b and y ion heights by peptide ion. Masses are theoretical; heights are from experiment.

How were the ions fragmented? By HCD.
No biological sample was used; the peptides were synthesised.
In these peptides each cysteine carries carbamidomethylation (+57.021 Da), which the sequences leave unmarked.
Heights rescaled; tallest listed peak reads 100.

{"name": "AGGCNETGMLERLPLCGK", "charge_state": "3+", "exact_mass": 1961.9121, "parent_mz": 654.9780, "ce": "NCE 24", "masses": [129.066,147.113,186.087,204.134,346.118,486.768,543.310,574.302,608.831,637.341,687.865,695.316,752.387,800.385,809.408,889.423,917.934,946.445], "heights": [9,19,5,5,10,4,11,15,6,57,100,5,49,6,97,17,27,14], "assignment": ["b2","y1","b3","y2","b4","y8++","y9++","y5","y10++","y11++","y12++","b13++","y13++","b15++","y14++","y15++","y16++","y17++"]}

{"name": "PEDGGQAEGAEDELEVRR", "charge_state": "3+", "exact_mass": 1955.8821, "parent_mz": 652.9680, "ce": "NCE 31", "masses": [175.119,215.648,227.103,336.711,342.130,399.151,401.233,430.288,456.173,458.746,523.267,558.786,584.231,587.297,651.818,655.268,672.415,687.336,751.366,779.876,784.311,808.387,841.332,865.901,891.892,912.369,916.485,930.422,1045.527,1173.586], "heights": [9,3,22,3,12,2,11,3,1,4,1,1,4,18,11,2,2,23,6,11,1,55,1,100,1,1,2,54,2,1], "assignment": ["y1","y3++","b2","y5++","b3","b4","y6++","y3","b5","y7++","y8++","y9++","b6","y10++","y11++","b7","y5","y12++","y13++","y14++","b8","y15++","b9","y16++","b17++","b10","y7","y17++","y8","y10"]}

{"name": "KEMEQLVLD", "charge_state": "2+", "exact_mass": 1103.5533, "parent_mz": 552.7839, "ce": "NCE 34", "masses": [134.045,247.129,258.145,259.618,323.647,346.197,380.189,389.185,429.723,486.265,518.228,646.286,759.371,858.439,971.523], "heights": [29,100,4,1,13,2,7,4,2,1,5,30,50,38,2], "assignment": ["y1","y2","b2","b4++","b5++","y3","b6++","b3","b7++","b8++","b4","b5","b6","b7","b8"]}

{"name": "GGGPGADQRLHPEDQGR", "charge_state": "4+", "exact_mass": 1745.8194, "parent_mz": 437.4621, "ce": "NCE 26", "masses": [115.050,172.072,175.119,351.164,360.199,412.546,450.888,474.568,475.226,493.575,525.926,544.933,563.940,604.269,618.316,675.829,701.321,711.348,739.858], "heights": [18,8,2,56,6,96,3,6,9,84,100,63,10,4,6,4,10,3,11], "assignment": ["b2","b3","y1","y6++","y3","y10+++","y11+++","y12+++","y4","y13+++","y14+++","y15+++","y16+++","y5","y10++","y11++","y6","y12++","y13++"]}

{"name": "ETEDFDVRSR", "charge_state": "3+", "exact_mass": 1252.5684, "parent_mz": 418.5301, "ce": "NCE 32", "masses": [175.119,209.630,231.098,259.164,262.151,316.677,390.212,418.252,447.725,512.246,517.320,562.770,632.347], "heights": [17,1,2,100,7,16,49,7,49,39,3,10,1], "assignment": ["y1","y3++","b2","y4++","y2","y5++","y6++","y3","y7++","y8++","y4","y9++","y5"]}

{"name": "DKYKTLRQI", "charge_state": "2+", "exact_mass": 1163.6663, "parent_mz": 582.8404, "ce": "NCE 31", "masses": [244.129,407.193,416.262,453.264,461.279,517.293,525.327,529.346,535.287,630.393,758.488,921.552], "heights": [37,28,9,9,9,10,50,9,8,79,94,100], "assignment": ["b2","b3","y3","b7++","y7++","b8++","y8++","y4","b4","y5","y6","y7"]}

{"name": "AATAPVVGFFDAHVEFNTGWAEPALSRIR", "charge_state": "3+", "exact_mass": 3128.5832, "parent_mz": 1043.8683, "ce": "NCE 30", "masses": [175.119,244.129,315.166,406.759,1027.532,1158.580,1159.547,1232.114,1260.625,1310.159,1356.738,1408.219], "heights": [75,87,44,35,98,50,57,46,100,52,35,79], "assignment": ["y1","b3","b4","y7++","y18++","y20++","b22++","y21++","y22++","y23++","y12","y25++"]}

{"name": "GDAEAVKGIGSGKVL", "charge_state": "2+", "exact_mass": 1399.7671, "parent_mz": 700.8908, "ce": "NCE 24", "masses": [132.102,173.056,231.170,244.093,359.265,373.135,416.287,429.774,444.173,479.308,503.319,514.827,543.241,560.340,579.348,585.809,614.867,635.344,671.336,672.380,673.424,730.446,841.441,858.541,898.463,957.609,985.495,1028.646,1042.516,1157.689,1170.611], "heights": [1,1,9,7,2,7,3,1,12,1,2,3,17,10,3,12,26,100,2,2,2,11,10,8,2,4,2,3,3,1,6], "assignment": ["y1","b2","y2","b3","y3","b4","y4","y9++","b5","y10++","y5","y11++","b6","y6","y12++","b13++","y13++","b14++","b7","y14++","y7","y8","b9","y9","b10","y10","b11","y11","b12","y12","b13"]}

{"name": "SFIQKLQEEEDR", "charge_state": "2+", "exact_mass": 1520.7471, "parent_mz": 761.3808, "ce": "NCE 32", "masses": [175.119,235.108,290.146,348.192,419.188,476.250,523.759,548.231,587.789,604.345,644.331,677.274,717.429,717.865,805.332,845.488,918.416,974.531,1046.511,1174.570,1287.654,1347.643], "heights": [26,68,16,24,8,7,18,17,10,2,17,22,13,3,51,3,100,2,67,46,14,2], "assignment": ["y1","b2","y2","b3","y3","b4","y8++","y4","y9++","b5","y10++","y5","b6","y11++","y6","b7","y7","b8","y8","y9","y10","b11"]}